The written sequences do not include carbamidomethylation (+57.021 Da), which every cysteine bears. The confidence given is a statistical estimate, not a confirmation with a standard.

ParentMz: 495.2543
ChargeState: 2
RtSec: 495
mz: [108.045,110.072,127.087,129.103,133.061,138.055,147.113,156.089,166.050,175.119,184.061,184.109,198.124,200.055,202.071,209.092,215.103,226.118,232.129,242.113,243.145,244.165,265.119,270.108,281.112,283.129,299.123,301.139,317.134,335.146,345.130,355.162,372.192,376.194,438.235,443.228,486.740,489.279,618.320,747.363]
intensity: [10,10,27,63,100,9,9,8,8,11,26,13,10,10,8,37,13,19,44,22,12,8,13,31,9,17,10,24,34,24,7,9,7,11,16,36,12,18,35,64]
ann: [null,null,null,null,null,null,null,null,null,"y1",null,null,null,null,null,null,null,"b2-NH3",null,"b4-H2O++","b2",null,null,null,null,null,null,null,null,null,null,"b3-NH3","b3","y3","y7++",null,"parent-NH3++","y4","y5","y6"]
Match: NKEELSNR
Probability: 99%
Next best: -
Elemental formula: C39H68N14O16; Explained intensity: 28%; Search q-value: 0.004; Observed mass: 988.494 Da

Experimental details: The proteins were cleaved with trypsin. Instrument: Q Exactive HF; fragmentation: HCD.